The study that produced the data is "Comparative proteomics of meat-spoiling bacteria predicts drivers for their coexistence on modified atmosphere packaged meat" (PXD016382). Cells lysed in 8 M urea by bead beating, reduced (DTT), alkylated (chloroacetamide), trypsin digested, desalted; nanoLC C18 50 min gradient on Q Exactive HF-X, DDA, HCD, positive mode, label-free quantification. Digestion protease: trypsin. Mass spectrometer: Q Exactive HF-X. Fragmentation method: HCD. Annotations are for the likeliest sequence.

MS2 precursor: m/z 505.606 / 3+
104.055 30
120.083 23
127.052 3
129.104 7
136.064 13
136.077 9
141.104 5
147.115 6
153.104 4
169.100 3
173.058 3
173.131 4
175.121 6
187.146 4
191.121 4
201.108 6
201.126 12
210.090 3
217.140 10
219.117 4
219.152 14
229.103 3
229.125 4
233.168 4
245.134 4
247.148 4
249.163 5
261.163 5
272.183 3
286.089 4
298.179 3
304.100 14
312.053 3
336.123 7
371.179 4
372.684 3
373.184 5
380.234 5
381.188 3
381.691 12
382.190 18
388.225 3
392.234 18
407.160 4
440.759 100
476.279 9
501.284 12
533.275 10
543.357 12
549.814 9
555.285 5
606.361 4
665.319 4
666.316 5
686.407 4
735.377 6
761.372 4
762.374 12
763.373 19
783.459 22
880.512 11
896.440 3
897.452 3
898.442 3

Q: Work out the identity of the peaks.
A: 104.055 (Imm-M); 120.083 (Imm-F); 141.104 (AP-CO internal); 169.100 (AP internal); 173.058 (b2); 175.121 (y1); 191.121 (FA-CO internal); 217.140 (MI-CO internal); 219.117 (FA internal); 233.168 (IF-CO internal); 245.134 (MI internal); 261.163 (IF internal); 286.089 (b3-H2O); 304.100 (b3); 380.234 (PPGK internal); 392.234 (y7^2); 440.759 (y8^2); 476.279 (y9^2); 501.284 (y4); 549.814 (y10^2); 606.361 (y11^2); 686.407 (y6); 783.459 (y7); 880.512 (y8)

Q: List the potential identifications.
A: GDMIFAPPGKPTQR - 99%

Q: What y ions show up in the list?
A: y1, y4, y6, y7, y8, y9, y10 and y11.